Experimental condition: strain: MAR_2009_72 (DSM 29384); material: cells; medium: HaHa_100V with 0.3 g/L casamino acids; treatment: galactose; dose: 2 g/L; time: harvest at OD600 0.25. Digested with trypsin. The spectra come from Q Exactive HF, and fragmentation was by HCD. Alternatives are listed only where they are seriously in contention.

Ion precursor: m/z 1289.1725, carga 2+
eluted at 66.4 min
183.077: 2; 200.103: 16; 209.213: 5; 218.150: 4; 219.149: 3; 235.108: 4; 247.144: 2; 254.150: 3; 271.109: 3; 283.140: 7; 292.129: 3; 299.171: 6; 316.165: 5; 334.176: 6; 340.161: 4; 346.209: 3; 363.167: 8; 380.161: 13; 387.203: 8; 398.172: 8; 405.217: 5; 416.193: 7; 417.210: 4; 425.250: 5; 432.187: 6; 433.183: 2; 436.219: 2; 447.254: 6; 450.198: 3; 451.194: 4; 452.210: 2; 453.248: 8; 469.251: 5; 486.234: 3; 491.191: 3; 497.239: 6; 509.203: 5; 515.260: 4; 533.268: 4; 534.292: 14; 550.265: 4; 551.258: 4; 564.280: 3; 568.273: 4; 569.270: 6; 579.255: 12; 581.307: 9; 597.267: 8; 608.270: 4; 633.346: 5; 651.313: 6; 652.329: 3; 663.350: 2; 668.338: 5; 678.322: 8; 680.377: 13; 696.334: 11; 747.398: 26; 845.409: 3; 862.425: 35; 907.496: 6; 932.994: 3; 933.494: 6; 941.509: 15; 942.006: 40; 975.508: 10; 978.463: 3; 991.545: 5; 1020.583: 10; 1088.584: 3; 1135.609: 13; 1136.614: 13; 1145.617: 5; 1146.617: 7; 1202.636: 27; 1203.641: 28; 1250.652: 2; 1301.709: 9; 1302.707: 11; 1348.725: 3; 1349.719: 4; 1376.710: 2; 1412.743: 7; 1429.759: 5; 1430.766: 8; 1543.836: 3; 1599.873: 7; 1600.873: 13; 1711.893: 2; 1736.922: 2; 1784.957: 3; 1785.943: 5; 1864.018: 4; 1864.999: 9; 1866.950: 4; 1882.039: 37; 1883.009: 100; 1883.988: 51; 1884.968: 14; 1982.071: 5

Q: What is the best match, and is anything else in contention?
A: AQYSFVPGQGIQVGGLIN[Deamidated]NVSTQAK (98%)

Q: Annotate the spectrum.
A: b2-NH3 = 183.08 | b2 = 200.10 | y2 = 218.15 | internal VPG = 254.15 | internal PGQ = 283.14 | internal QGI = 299.17 | internal SFV-H2O = 316.17 | internal SFV = 334.18 | internal PGQG = 340.16 | y3 = 346.21 | b3 = 363.17 | internal YSF-H2O = 380.16 | internal YSF = 398.17 | b4-H2O = 432.19 | y4 = 447.25 | b4 = 450.20 | internal PGQGI = 453.25 | internal YSFV = 497.24 | y5 = 534.29 | a5 = 569.27 | b5-H2O = 579.26 | internal PGQGIQ = 581.31 | b5 = 597.27 | y6 = 633.35 | a6 = 668.34 | b6-H2O = 678.32 | b6 = 696.33 | y7 = 747.40 | y8-NH3 = 845.41 | y8 = 862.43 | y19-NH3++ = 932.99 | y19-NH3++ isotope = 933.49 | y19++ = 941.51 | y9 = 975.51 | b9 = 978.46 | y10 = 1088.58 | y11 = 1145.62 | y11 isotope = 1146.62 | y12 = 1202.64 | y12 isotope = 1203.64 | y13 = 1301.71 | y13 isotope = 1302.71 | y14-NH3 = 1412.74 | y14 = 1429.76 | y14 isotope = 1430.77 | y16 = 1599.87 | y16 isotope = 1600.87 | y18 = 1784.96 | y19-H2O = 1864.02 | y19-NH3 = 1865.00

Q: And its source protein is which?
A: Iron complex outermembrane recepter protein (SAMN05192545_1577, A0ABY0UEB9, Maribacter dokdonensis), residues 731 to 755 (not unique: other genes encoding it, 1).